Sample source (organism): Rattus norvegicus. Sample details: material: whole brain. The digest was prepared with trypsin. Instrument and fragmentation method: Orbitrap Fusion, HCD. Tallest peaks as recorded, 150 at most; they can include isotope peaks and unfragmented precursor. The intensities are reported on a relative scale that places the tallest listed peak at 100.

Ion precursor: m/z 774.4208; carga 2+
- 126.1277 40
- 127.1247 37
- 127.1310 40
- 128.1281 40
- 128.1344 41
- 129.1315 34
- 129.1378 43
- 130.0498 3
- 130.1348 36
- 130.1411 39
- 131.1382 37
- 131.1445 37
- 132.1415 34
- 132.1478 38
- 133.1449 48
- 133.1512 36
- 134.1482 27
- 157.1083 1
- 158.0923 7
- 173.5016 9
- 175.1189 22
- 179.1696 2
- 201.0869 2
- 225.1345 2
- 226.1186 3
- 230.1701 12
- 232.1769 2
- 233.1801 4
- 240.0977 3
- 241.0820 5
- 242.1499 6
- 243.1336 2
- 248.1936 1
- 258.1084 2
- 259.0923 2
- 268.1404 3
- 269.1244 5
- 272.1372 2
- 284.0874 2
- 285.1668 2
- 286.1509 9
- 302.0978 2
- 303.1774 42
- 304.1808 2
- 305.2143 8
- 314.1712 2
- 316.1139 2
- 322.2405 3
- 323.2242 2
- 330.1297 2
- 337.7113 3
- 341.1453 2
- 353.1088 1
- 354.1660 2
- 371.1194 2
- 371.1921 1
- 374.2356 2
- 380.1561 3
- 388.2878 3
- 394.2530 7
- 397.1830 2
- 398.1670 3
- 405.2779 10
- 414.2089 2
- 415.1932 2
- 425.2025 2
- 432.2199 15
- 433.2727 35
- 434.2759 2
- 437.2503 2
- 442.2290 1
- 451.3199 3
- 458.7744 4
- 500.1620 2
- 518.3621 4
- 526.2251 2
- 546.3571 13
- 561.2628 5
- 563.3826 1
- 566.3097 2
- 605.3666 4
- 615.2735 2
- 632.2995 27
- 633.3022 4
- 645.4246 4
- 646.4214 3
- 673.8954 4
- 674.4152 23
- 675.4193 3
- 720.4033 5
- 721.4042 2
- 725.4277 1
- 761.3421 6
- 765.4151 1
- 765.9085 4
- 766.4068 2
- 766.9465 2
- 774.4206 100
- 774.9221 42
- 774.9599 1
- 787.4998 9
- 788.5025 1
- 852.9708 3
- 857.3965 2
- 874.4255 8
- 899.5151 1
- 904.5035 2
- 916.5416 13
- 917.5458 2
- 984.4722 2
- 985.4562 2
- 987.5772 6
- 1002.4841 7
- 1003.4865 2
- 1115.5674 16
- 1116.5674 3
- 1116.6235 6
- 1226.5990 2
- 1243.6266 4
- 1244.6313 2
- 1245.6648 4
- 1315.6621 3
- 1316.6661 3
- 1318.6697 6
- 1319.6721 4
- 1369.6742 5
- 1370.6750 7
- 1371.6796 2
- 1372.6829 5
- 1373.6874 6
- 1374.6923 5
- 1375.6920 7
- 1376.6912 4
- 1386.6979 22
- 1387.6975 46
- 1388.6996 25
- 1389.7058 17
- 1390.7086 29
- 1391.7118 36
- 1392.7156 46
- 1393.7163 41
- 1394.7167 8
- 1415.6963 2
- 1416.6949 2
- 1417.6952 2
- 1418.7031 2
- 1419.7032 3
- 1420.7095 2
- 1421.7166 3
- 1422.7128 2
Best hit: (tmtpro)-QLQLEAEEQR, very high
PTMs: a TMTpro tag on the N-terminus; Precursor mass error: -0.3 ppm; Matched intensity: 70%; Bond coverage: 9 of 9; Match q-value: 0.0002; Protein's organism: Rattus norvegicus; Measured neutral mass: 1546.827 Da; Stretches of unproven order: none
Peak identities:
774.4206 p(2+)
133.1449 reporter
129.1378 reporter
774.9221 p(2+) 13C
303.1774 y2
128.1344 reporter
127.1310 reporter
126.1277 reporter
128.1281 reporter
130.1411 reporter
132.1478 reporter
127.1247 reporter
131.1445 reporter
131.1382 reporter
133.1512 reporter
130.1348 reporter
433.2727 b1
132.1415 reporter
129.1315 reporter
632.2995 y5
134.1482 reporter
674.4152 b3
175.1189 y1
1115.5674 y9
432.2199 y3
916.5416 b5
546.3571 b2
405.2779 a1
286.1509 y2-17
787.4998 b4
305.2143 whole tag
874.4255 y7
1002.4841 y8
158.0923 y1-17
761.3421 y6
1116.6235 b7
987.5772 b6
242.1499 int. LQ
561.2628 y4
241.0820 int. EE-18
765.9085 p-17(2+)
633.3022 y5 13C
518.3621 a2
1245.6648 b8
1116.5674 y9 13C
675.4193 b3 13C
240.0977 int. EQ-18
201.0869 int. EA
243.1336 int. LE
414.2089 y3-18
415.1932 y3-17
985.4562 y8-17
1003.4865 y8 13C
304.1808 y2 13C
984.4722 y8-18
285.1668 y2-18
615.2735 y5-17
434.2759 b1 13C
857.3965 y7-17
330.1297 int. EAE
314.1712 int. LEA
917.5458 b5 13C
766.4068 p-17(2+) 13C
258.1084 int. EQ
259.0923 int. EE
765.4151 p-18(2+)
157.1083 y1-18
371.1921 int. QLE
899.5151 b5-17
788.5025 b4 13C
442.2290 int. QLEA